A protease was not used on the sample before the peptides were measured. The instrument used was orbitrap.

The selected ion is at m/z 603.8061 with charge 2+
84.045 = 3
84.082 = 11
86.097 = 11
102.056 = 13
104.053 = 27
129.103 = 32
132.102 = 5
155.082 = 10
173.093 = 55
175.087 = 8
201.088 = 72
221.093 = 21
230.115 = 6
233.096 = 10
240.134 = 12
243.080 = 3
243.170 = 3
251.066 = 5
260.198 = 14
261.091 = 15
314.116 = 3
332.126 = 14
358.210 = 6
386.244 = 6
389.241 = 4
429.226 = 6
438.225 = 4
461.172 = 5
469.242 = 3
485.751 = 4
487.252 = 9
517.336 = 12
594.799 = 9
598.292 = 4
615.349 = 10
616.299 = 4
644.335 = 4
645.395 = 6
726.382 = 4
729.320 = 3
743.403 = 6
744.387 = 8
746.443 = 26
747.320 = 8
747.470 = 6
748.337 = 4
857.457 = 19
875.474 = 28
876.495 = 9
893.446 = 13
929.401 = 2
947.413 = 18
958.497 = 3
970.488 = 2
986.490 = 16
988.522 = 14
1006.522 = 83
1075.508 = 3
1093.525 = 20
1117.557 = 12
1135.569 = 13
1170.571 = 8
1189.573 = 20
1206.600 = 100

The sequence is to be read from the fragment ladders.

In neutral form, the 2+ precursor at m/z 603.8061 has a mass of 1205.598 Da.

In the y series, reading runs from the C-terminus and begins at water plus a proton (19.018):
y1 132.102: +113.084 = L/I
y2 260.198: +128.096 = K
y3 389.241: +129.043 = E
y4 517.336: +128.095 = K
y5 645.395: +128.059 = Q
y6 746.443: +101.048 = T
y7 875.474: +129.031 = E
y8 1006.522: +131.048 = M
y9 1135.569: +129.047 = E
From the last y ion to the whole peptide (MH+): 71.04 = A

Start at 1.007 (a proton) and follow the b series from the N-terminus:
b2 201.088: +200.081 = a gap that may be A + E, or C + P (this step gives no order)
b3 332.126: +131.038 = M
b4 461.172: +129.046 = E
b 947.413: +486.241 = an unassigned stretch
b 1075.508: +128.095 = K
What is left from the last b ion to MH+ less water: 113.09 = L/I

The spectrum is assigned to AEMETQKEKI, calculated mass 1205.596 Da. Caveat: nothing in these steps tells L from I.

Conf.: 0.99
Identified fragments: {"84.05": "Imm-E-18", "84.08": "Imm-K-17", "86.10": "Imm-L/I", "102.06": "Imm-E", "104.05": "Imm-M", "132.10": "y1", "173.09": "a2", "201.09": "b2", "230.12": "TQ internal", "233.10": "EM-28 internal", "243.08": "EM-18 internal", "243.17": "y2-17", "260.20": "y2", "261.09": "EM internal", "314.12": "b3-18", "332.13": "b3", "358.21": "TQK internal", "386.24": "KEK internal", "389.24": "y3", "461.17": "b4", "487.25": "ETQK internal", "517.34": "y4", "594.80": "parent-18(2+)", "645.40": "y5", "746.44": "y6", "875.47": "y7", "929.40": "b8-18", "947.41": "b8", "988.52": "y8-18", "1006.52": "y8", "1075.51": "b9", "1117.56": "y9-18", "1135.57": "y9", "1206.60": "parent"}